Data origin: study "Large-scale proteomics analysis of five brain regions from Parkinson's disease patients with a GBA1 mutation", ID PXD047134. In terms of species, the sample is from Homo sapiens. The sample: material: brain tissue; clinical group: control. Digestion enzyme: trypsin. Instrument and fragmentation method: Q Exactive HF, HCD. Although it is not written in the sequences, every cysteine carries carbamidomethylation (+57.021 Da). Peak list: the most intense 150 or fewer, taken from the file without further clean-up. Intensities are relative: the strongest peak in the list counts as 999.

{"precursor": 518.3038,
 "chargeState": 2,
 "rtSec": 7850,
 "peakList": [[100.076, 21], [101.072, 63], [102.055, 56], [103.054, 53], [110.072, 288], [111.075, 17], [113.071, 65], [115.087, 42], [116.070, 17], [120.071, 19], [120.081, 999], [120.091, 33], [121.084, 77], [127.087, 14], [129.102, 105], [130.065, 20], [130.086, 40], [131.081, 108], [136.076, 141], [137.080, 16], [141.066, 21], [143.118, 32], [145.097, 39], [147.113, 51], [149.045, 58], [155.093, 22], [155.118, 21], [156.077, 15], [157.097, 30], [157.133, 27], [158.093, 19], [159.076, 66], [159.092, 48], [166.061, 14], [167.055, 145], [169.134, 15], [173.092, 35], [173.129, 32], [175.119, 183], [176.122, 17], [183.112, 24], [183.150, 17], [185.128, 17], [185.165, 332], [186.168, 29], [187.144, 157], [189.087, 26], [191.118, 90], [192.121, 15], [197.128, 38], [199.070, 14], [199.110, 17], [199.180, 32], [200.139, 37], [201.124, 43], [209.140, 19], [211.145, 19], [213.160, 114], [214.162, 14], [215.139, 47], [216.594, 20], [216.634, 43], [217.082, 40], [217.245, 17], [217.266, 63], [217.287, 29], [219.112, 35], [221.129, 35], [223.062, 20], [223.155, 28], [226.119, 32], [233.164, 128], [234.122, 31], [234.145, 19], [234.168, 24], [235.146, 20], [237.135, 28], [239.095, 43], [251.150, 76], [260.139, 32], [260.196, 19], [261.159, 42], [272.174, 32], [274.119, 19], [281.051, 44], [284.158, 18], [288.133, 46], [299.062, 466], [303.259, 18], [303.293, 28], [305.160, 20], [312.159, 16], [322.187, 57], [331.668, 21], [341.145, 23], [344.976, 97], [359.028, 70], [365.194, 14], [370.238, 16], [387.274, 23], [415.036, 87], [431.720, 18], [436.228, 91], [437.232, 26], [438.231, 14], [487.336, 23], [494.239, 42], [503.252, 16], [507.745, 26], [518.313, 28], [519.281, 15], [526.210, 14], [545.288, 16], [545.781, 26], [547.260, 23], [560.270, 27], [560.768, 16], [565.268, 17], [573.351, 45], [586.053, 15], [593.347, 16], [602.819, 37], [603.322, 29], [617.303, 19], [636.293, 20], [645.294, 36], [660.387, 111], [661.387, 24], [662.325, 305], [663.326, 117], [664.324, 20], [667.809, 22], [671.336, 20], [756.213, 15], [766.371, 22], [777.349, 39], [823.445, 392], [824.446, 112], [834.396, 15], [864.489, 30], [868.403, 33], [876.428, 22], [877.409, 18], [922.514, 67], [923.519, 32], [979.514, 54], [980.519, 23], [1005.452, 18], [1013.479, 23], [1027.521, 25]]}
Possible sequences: {"IVYSWVIR": 0.99}
Modified residues: none
Elemental formula: C51H78N12O11
Precursor mass error: +1.7 ppm
Cleavages seen: 6 of 7
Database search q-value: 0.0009
Order taken from the database: V6-I7
Marked peaks: y6 823.445; a2 185.165; y1 175.119; imm(Y) 136.076; b2 213.160; y6 13C 824.446; y5 660.387; y7 922.514; imm(W) 159.092; y4 573.351; y7 13C 923.519; a2 13C 186.168; y5 13C 661.387; y3 387.274; y1-17 158.093; y1 13C 176.122; imm(Y) 13C 137.080; b2 13C 214.162